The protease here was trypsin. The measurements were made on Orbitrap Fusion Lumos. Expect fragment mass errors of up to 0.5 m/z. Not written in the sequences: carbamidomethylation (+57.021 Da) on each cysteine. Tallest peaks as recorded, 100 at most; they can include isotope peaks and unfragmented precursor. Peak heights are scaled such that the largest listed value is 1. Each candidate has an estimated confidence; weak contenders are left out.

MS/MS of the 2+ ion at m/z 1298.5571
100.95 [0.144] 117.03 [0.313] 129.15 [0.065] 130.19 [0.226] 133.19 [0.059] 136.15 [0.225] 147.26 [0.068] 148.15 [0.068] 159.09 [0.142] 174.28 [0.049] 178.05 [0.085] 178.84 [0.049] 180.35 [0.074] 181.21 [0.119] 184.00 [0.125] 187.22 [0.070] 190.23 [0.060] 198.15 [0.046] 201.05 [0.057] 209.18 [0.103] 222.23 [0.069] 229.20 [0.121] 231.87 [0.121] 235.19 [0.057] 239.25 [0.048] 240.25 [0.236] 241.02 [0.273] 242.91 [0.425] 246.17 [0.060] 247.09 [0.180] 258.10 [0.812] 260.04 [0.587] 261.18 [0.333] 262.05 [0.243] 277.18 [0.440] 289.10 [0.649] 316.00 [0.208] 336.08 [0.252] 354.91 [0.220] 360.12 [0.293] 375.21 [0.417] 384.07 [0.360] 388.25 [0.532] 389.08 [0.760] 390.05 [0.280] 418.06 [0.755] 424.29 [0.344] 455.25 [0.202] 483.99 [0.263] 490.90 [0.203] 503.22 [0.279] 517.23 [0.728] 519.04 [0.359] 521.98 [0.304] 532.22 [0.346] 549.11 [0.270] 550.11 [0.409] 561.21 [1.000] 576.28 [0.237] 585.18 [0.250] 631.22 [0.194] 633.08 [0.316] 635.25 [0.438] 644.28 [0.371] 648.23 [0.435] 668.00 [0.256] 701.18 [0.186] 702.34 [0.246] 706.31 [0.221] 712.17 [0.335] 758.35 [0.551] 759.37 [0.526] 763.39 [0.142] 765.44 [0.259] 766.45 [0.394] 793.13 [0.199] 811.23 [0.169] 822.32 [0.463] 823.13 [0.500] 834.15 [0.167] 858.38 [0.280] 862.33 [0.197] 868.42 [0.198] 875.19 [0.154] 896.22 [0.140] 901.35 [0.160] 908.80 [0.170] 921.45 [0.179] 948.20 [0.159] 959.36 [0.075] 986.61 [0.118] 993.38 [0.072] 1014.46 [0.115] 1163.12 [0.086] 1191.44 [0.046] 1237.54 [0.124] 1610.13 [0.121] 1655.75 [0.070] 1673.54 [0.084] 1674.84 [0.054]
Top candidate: VCQEMYLTYGDGEEVGGM(ox)WVEK (99%)
Modified residues: oxidation on M18 | Error: +1.1 ppm | Bonds covered: 11 of 21 | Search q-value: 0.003
Matched peaks: 147.26 y1; 375.21 y3; 561.21 y4; 765.44 y6; 822.32 y7; 921.45 y8; 260.04 b2; 388.25 b3; 517.23 b4; 648.23 b5; 811.23 b6; 129.15 y1-H2O; 258.10 y2-H2O; 1655.75 y15-NH3; 631.22 b5-NH3; 360.12 a3; 136.15 immonium Y; 159.09 immonium W